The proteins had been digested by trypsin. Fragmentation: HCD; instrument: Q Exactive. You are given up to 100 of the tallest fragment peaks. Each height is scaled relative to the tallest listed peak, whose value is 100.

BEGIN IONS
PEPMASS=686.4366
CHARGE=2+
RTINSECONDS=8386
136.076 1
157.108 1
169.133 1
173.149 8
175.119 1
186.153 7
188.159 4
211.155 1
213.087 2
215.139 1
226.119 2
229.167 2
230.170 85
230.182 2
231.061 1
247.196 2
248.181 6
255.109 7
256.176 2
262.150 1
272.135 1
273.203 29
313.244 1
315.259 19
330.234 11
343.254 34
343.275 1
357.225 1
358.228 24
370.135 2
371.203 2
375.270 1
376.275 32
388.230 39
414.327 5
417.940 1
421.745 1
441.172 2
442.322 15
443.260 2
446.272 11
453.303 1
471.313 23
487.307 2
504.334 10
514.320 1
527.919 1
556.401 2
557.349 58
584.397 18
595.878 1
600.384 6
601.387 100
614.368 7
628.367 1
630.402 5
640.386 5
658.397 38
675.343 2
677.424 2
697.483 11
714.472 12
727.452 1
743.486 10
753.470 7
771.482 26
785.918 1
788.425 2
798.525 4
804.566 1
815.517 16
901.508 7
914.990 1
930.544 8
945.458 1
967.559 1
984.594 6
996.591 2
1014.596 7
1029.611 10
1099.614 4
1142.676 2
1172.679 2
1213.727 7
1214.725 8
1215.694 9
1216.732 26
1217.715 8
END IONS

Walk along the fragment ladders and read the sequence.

Precursor m/z 686.4366 at 2+ works out to 1370.859 Da neutral mass.

y series, read from the C-terminus, beginning at water plus a proton (19.018):
y1 376.275: +357.257 = K(+229.16)
y2 504.334: +128.059 = Q
y3 601.387: +97.053 = P
y4 714.472: +113.085 = L/I
y5 815.517: +101.045 = T
y6 930.544: +115.027 = D
y7 1029.611: +99.067 = V
End of the y ladder to MH+: 342.25 = L/I with the terminal +229.16

Beginning at a proton (1.007), read the b ions from the N-terminus:
b1 343.254: +342.247 = L/I with the terminal +229.16
b2 442.322: +99.068 = V
b3 557.349: +115.027 = D
b4 658.397: +101.048 = T
b5 771.482: +113.085 = L/I
b7 996.591: +225.109 = tentatively P + Q, order unknown
MH+ - H2O - last b ion: 357.26 = K(+229.16)

[TMT6plex]-LVDTLPQK[TMT6plex] matches; calculated mass 1370.854 Da. Telling L from I takes more than these masses.

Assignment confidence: very high
Assigned peaks: internal-TL 215.139 | internal-PQ 226.119 | tag ion 230.170 | a1 315.259 | b1 343.254 | y1 376.275 | a2 414.327 | b2 442.322 | y2-17 487.307 | y2 504.334 | b3 557.349 | y3 601.387 | a4 630.402 | b4-18 640.386 | b4 658.397 | precursor-18^2 677.424 | y4 714.472 | a5 743.486 | b5-18 753.470 | b5 771.482 | y5 815.517 | y6 930.544 | b7 996.591 | y7 1029.611